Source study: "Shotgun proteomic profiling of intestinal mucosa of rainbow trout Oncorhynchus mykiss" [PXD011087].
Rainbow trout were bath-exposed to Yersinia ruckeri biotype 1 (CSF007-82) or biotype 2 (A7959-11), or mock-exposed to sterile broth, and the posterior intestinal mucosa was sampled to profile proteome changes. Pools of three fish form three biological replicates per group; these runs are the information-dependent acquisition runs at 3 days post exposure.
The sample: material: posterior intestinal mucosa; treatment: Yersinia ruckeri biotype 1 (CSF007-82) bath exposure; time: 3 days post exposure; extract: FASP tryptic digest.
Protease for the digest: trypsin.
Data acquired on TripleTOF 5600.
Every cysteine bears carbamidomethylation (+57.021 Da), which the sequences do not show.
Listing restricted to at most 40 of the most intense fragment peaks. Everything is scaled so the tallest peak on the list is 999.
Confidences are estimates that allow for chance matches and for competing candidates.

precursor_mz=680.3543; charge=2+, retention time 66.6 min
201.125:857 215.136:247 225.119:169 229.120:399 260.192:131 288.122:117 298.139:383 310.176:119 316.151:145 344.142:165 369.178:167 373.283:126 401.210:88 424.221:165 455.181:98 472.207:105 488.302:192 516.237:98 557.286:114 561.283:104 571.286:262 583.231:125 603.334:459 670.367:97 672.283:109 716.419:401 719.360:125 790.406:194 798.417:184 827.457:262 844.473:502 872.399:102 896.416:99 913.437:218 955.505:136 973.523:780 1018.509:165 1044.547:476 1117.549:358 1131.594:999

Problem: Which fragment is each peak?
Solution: 260.192 -> y2; 373.283 -> y3; 488.302 -> y4; 603.334 -> y5; 716.419 -> y6; 844.473 -> y7; 973.523 -> y8; 1044.547 -> y9; 1131.594 -> y10; 229.120 -> b2; 316.151 -> b3; 516.237 -> b5; 872.399 -> b8; 827.457 -> y7-NH3; 955.505 -> y8-H2O; 557.286 -> y10-H2O^2; 298.139 -> b3-H2O; 369.178 -> b4-H2O; 201.125 -> a2; 472.207 -> internal-QLDD

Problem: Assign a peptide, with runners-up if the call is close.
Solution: DLSAEQLDDILK
Certainty: 99%

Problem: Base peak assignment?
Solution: The peak at m/z 1131.594 is assigned to y10, which represents the last 10 residues (SAEQLDDILK), charge 1+.

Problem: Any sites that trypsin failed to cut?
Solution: Missed sites: 0.